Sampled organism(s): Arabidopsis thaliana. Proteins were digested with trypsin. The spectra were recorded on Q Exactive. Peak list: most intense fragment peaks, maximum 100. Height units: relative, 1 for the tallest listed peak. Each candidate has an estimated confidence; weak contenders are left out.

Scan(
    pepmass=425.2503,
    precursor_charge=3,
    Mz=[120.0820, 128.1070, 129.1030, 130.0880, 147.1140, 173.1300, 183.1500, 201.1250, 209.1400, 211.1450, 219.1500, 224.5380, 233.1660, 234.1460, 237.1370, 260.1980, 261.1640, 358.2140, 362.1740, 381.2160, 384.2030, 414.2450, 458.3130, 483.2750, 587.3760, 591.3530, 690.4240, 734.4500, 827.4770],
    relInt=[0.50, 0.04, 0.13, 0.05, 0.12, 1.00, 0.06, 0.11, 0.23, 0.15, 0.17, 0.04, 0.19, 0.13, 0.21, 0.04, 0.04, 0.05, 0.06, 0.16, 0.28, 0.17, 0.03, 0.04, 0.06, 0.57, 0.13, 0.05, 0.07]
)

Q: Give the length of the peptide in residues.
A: 11 amino acid residues.

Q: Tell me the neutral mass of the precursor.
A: 1272.729 Da, from (m/z − 1.00728) × 3.

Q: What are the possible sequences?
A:
1. SLFVHVPLFSK - 0.99

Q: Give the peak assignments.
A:
y1 +K 147.1140
y2 +S 234.1460
y3 +F 381.2160
y5 +PL 591.3530
y6 +V 690.4240
y7 +H 827.4770
y7^2+ 414.2450
b2 +SL 201.1250
y1-H2O 129.1030
y1-NH3 130.0880
a2 173.1300
PL-CO internal 183.1500
VH-CO internal 209.1400
PL internal 211.1450
LF-CO internal 233.1660
VH internal 237.1370
LF internal 261.1640
PLF internal 358.2140
FVH internal 384.2030
FVHV internal 483.2750
Imm-F 120.0820

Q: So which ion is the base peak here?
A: For m/z 173.1300, the assignment is a2: the first 2 residues (SL), charge 1+, minus CO.

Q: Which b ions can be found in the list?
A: b2.

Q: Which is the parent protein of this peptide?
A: F28C11.8 (Q9LQD2), residues 337 to 347; number of other genes with the same peptide: 2.